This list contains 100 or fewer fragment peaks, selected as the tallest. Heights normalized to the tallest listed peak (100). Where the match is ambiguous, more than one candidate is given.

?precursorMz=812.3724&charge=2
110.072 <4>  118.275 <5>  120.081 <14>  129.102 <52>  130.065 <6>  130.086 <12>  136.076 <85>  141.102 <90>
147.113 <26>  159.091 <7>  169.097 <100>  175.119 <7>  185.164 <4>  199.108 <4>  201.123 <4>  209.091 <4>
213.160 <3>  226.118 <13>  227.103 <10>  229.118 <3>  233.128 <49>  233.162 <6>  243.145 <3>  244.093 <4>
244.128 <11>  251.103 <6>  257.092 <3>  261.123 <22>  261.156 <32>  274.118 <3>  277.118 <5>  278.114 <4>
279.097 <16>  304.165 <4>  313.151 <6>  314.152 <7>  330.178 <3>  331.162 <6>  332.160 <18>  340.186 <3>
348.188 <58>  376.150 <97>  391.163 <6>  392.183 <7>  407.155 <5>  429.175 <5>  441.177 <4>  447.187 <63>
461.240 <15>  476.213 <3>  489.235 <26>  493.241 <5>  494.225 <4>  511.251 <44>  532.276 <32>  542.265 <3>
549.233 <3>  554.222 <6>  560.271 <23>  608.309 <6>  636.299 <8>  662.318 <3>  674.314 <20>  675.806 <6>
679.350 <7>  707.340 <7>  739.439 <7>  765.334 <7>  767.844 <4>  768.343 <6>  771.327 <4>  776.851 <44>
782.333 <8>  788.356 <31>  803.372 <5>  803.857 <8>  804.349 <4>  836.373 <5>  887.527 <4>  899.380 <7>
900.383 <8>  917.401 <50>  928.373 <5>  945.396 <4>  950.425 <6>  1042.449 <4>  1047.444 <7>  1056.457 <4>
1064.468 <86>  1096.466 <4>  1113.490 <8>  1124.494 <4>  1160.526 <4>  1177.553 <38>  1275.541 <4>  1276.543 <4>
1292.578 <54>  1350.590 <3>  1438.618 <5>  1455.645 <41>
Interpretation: APYDLFENYYSNK - almost certain
Calculated mass: 1622.7253 Da; Precursor error: +3.1 ppm; Explained intensity: 87%; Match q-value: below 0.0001; Protein's organism: Marchantia polymorpha; Stretches of unproven order: none
Interpreted peaks:
ion	m/z
b2	169.097
int. PYD	376.150
a2	141.102
y8	1064.468
imm(Y)	136.076
b4	447.187
y3	348.188
y10	1292.578
y1-H2O	129.102
y7	917.401
int. PY-CO	233.128
y4	511.251
y12++	776.851
y11	1455.645
y9	1177.553
y2	261.156
a5	532.276
y6	788.356
y1	147.113
int. PYDL	489.235
b5	560.271
int. PY	261.123
y5	674.314
b3	332.160
int. YD	279.097
imm(F)	120.081
y1-NH3	130.086
y2-NH3	244.128
int. PYDLF	636.299
p-NH3++	803.857
b9	1113.490
y8-NH3	1047.444
int. YDL	392.183
b6	707.340
b3-H2O	314.152
int. FENY	554.222
y3-NH3	331.162
y12-NH3++	768.343
int. FEN	391.163
b8	950.425
int. YS	251.103
int. FE	277.118
p-H2O++	803.372
y11-NH3	1438.618
b4-H2O	429.175
y4-H2O	493.241
int. ENY	407.155
y12-H2O++	767.844
b10	1276.543
y9-NH3	1160.526
b9-NH3	1096.466
y4-NH3	494.225
int. NY	278.114
y6-NH3	771.327
a3	304.165
int. NYY	441.177
int. DL-CO	201.123
int. EN	244.093
y2-H2O	243.145
int. DL	229.118
y3-H2O	330.178
b5-H2O	542.265

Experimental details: Biological source: Marchantia polymorpha. Experimental condition: run type: fraction series; material: thallus with rhizoids; pooled conditions: Tak-1, Tak-2, Mpfer-1, Mpmri-1; extract: strong cation exchange fractionation; fraction: SCX fraction 8. The proteins underwent trypsin digestion. The instrument in this experiment was Q Exactive Plus; ions were fragmented by HCD.